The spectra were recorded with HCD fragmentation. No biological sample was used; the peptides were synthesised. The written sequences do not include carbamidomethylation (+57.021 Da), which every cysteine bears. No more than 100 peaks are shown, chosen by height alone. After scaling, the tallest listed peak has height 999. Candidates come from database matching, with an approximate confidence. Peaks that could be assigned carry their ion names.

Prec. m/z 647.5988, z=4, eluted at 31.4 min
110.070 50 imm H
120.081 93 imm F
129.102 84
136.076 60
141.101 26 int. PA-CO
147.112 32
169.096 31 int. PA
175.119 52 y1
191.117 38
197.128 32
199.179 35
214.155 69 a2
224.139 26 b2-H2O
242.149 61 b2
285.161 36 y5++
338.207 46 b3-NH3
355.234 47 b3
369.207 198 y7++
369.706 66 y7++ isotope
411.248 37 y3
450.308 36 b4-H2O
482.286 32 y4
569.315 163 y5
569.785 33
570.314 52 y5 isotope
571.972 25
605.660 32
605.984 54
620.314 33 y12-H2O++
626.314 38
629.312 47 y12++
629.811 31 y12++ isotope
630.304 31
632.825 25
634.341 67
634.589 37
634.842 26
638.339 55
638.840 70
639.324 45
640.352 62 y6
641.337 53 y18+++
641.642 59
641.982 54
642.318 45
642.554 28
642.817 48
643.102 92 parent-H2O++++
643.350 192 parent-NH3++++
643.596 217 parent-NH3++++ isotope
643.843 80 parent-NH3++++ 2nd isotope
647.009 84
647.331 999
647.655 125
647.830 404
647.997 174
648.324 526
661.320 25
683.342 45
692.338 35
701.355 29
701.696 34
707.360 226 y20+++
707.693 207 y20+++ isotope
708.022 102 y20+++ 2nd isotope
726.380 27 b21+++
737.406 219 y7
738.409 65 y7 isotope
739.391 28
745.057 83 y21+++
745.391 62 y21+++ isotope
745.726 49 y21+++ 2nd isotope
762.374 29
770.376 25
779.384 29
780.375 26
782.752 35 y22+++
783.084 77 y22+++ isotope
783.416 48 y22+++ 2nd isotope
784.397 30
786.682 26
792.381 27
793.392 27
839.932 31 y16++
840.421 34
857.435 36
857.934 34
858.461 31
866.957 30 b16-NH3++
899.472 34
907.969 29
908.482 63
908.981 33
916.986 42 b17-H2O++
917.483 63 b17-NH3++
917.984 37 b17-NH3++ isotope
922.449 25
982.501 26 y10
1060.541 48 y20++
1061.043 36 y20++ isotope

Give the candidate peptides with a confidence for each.
QLILPTDKGVQHFQGSTPASAVHR
Match confidence: confident, 99%
Other contenders: none

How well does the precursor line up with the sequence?
Calculated m/z: 647.5989; error: -0.2 ppm.

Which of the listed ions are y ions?
y1, y3, y4, y5, y6, y7, y10, y12, y16, y18, y20, y21 and y22.

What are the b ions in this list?
b2, b3 and b21.